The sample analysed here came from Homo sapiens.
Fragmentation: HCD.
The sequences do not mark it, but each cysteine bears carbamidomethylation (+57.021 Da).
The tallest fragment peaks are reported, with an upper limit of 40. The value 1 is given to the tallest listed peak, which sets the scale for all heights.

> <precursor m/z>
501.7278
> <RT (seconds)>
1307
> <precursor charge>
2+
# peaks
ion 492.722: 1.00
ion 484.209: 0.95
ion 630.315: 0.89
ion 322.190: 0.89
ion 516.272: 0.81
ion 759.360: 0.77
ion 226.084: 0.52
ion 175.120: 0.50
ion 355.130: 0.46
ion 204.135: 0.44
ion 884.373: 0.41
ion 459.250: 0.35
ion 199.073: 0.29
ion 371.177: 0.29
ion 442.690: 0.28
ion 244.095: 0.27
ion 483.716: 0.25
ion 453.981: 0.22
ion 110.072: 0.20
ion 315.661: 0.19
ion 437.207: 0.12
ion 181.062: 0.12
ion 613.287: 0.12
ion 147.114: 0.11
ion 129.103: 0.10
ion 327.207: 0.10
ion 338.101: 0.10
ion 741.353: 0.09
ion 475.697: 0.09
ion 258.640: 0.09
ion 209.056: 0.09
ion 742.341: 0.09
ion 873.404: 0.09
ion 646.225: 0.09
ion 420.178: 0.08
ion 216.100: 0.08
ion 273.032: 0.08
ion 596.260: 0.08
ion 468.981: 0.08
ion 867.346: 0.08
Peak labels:
  175.120 y1
  322.190 y2
  459.250 y3
  516.272 y4
  258.640 y4²⁺
  630.315 y5
  315.661 y5²⁺
  759.360 y6
  873.404 y7
  437.207 y7²⁺
  244.095 b2
  613.287 y5-NH3
  741.353 y6-H2O
  371.177 y6-H2O²⁺
  226.084 b2-H2O
  355.130 b3-H2O
  216.100 a2
  492.722 precursor-H2O²⁺
  110.072 H immonium
Sequence: ENENGHFR
Confidence: 0.99
Alternatives: -
Calculated mass: 1001.4315 Da; Backbone bonds with an ion: 7 of 7